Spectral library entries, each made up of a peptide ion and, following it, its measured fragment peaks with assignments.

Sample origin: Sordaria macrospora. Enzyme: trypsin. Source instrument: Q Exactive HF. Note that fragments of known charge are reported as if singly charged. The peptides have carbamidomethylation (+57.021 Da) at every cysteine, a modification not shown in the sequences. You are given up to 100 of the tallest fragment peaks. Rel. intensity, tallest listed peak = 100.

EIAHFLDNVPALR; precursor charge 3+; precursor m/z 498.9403
[
(110.072,5.8) imm. H
(115.087,1.4)
(120.081,8.5) imm. F
(129.066,1.1)
(129.103,3.3)
(130.066,1.0)
(136.076,3.6)
(141.103,2.5) internal PA-CO
(147.113,1.8)
(156.114,1.2)
(157.133,1.2) internal IA-CO
(158.093,2.8) y1-NH3+
(159.092,2.4)
(166.054,1.4)
(169.098,6.2) internal PA
(169.133,1.2) internal VP-CO
(171.077,5.8)
(171.113,1.1)
(171.150,3.9)
(175.119,18.5) y1+
(181.110,1.1) internal AH-CO
(185.129,1.5) internal IA
(186.124,1.1)
(187.145,1.1)
(197.129,4.5) internal VP
(199.145,1.5)
(199.181,1.8)
(201.124,1.3)
(209.104,3.5) internal AH
(215.140,4.9) a2+
(225.124,1.0) b2-H2O+
(226.119,1.5) b4++
(228.651,16.1) y4++
(230.077,2.7) internal DN
(233.165,1.9)
(239.114,1.4)
(242.151,1.2)
(243.133,1.0) b2+
(244.131,1.4)
(244.165,1.2)
(255.146,2.2)
(271.175,6.0) y2-NH3+
(282.182,2.5) internal PAL
(285.135,2.6) internal HF
(288.203,5.3) y2+
(290.081,5.7)
(313.121,1.8)
(339.204,1.2)
(342.214,2.0) y3-NH3+
(356.171,3.2) internal AHF
(359.241,14.7) y3+
(361.119,1.3)
(405.226,3.9)
(416.262,19.9)
(418.137,1.7)
(423.239,1.8) a4+
(433.220,9.5) b4-H2O+
(438.285,1.2) y4-H2O+
(439.269,7.0) y4-NH3+
(451.231,5.7) b4+
(456.294,100.0) y4+
(460.233,1.4)
(468.301,2.4)
(496.231,1.3)
(513.247,2.3) internal HFLD
(529.347,11.5)
(545.288,6.4)
(552.292,4.0)
(555.367,1.5) y5+
(570.303,2.5) a5+
(580.291,12.5) b5-H2O+
(584.285,2.6)
(598.299,6.7) b5+
(627.290,3.1)
(642.340,13.8)
(642.434,3.7)
(652.322,1.9)
(665.377,2.8)
(669.409,1.4) y6+
(693.375,5.8) b6-H2O+
(698.329,2.6)
(711.386,2.8) b6+
(738.359,3.2)
(799.392,2.9)
(808.400,7.4) b7-H2O+
(826.408,7.0) b7+
(894.449,1.0)
(895.442,1.5)
(912.458,2.1) a8+
(922.443,11.1) b8-H2O+
(928.535,1.5)
(940.455,13.0) b8+
(1134.574,1.5)
(1190.591,1.5) b11-NH3+
(1217.615,10.1)
(1235.618,2.8)
(1389.753,1.4)
(1419.771,2.3)
(1493.756,1.2)
]
P(correct): 99%

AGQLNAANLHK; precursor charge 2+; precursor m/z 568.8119
[
(84.045,21.0) imm. Q-NH3
(84.082,22.6) imm. K-NH3
(86.097,26.4) imm. L/I
(101.072,90.4) a2+
(102.056,9.5)
(110.072,31.9) imm. H
(115.088,3.4) internal AA-CO
(119.082,19.0)
(120.081,20.3)
(129.066,33.2) b2+
(129.103,35.1) y1-H2O+
(130.087,19.3) y1-NH3+
(136.076,20.2)
(141.067,7.5)
(141.103,3.6)
(143.081,3.4) internal AA
(146.093,20.5)
(147.113,32.5) y1+
(155.082,3.6)
(155.119,7.2)
(156.078,7.4)
(157.097,5.6)
(159.078,10.1)
(169.062,9.0)
(173.092,7.1)
(175.119,47.2)
(177.103,24.4)
(185.092,6.6)
(186.088,32.1) internal GQ
(187.072,16.8)
(195.078,11.3)
(197.129,15.4)
(201.088,10.5)
(203.122,10.1)
(205.098,11.7)
(212.103,6.8)
(214.156,7.3)
(221.093,4.3)
(228.134,4.0) internal LN
(229.130,19.3) a3+
(230.115,17.9)
(240.099,3.6) b3-NH3+
(244.094,10.1)
(246.156,14.7)
(251.151,8.1) internal LH
(257.125,100.0) b3+
(266.161,21.8) y2-H2O+
(272.172,14.2)
(284.173,40.5) y2+
(296.136,6.6)
(299.171,7.5) internal GQL
(312.180,3.8)
(325.188,15.4)
(326.183,20.2)
(339.167,11.9)
(342.214,10.0) a4+
(365.191,3.4)
(370.213,4.0) b4+
(373.211,4.1)
(397.257,9.5) y3+
(422.207,10.9)
(436.229,6.5) internal ANLH
(446.238,11.5)
(450.200,3.5)
(467.226,9.9) b5-NH3+
(483.928,7.2)
(484.252,20.1) b5+
(504.790,3.5) y9++
(507.271,4.1)
(511.300,19.1) y4+
(538.267,3.6) b6-NH3+
(548.939,8.4)
(560.291,9.5)
(561.260,7.5)
(582.338,38.6) y5+
(593.318,8.8)
(605.297,14.6)
(621.311,8.2)
(632.306,8.8)
(653.373,40.5) y6+
(667.321,14.1)
(673.321,3.5)
(676.338,16.6)
(676.859,13.6)
(686.307,4.1)
(725.383,9.3)
(734.386,3.8)
(747.370,24.7)
(750.391,12.6) y7-NH3+
(766.417,7.8)
(767.418,84.2) y7+
(818.368,21.3)
(823.417,7.3)
(880.503,50.4) y8+
(917.425,5.1)
(933.440,13.8)
(990.553,29.6)
(1072.552,40.0)
(1217.621,5.9)
(1415.684,49.1)
]
P(correct): 99%

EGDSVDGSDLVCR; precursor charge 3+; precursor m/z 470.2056
[
(101.072,2.4)
(102.055,6.1) a1+
(110.072,5.5)
(112.087,2.4) imm. R-NH3
(120.081,51.7)
(127.050,5.2)
(129.103,17.6)
(130.087,8.2)
(136.076,30.6)
(141.066,4.3)
(141.102,8.3)
(143.118,4.1)
(145.061,7.8)
(147.113,13.0)
(157.061,4.8)
(157.134,2.3)
(158.093,7.7) y1-NH3+
(159.113,9.5)
(160.108,4.9)
(169.061,12.0) b2-H2O+
(169.097,4.4)
(169.134,4.3)
(173.056,11.9)
(173.129,5.5)
(175.073,7.5)
(175.120,47.4) y1+
(178.636,3.4)
(185.055,5.4)
(185.166,10.9)
(187.108,6.5)
(187.145,8.6)
(192.102,6.4)
(196.072,2.3)
(197.128,5.3)
(199.107,4.4)
(199.181,18.9)
(201.124,16.3)
(203.068,11.4)
(204.134,4.0)
(214.083,5.6)
(215.139,6.6)
(217.614,2.3) y3++
(221.128,4.6)
(222.189,2.4)
(227.103,9.7)
(227.175,12.3)
(229.118,4.9)
(232.141,9.6)
(235.109,5.0)
(237.124,6.5)
(242.079,9.1) internal GDS-H2O
(244.165,4.8)
(247.132,7.0)
(260.087,5.3) internal GDS
(284.087,10.5) b3-H2O+
(284.122,4.4)
(290.146,10.7)
(294.181,2.4)
(298.139,2.4)
(318.123,14.4) y2-NH3+
(335.150,61.1) y2+
(339.092,2.4)
(343.127,7.7)
(353.110,21.9)
(357.104,8.6)
(371.121,20.2) b4-H2O+
(375.115,8.3) internal DGSD
(384.261,9.8)
(389.132,4.0) b4+
(403.231,27.4)
(406.175,5.9)
(424.183,18.9)
(434.218,100.0) y3+
(442.193,10.2)
(452.175,12.7)
(460.252,6.3)
(488.199,4.2) b5+
(504.279,36.3)
(511.156,3.4)
(524.247,2.2)
(527.281,5.1)
(547.304,44.0) y4+
(573.344,3.2)
(582.191,11.1)
(590.298,3.1)
(605.287,4.4)
(611.263,4.1)
(651.346,14.2)
(662.331,32.5) y5+
(664.323,4.6)
(674.385,13.4)
(699.332,16.4)
(742.346,4.9)
(749.359,7.9) y6+
(758.368,9.2)
(775.432,4.3)
(806.381,4.4) y7+
(903.396,4.2) y8-H2O+
(921.409,5.5) y8+
(1081.529,25.2)
]
P(correct): 99%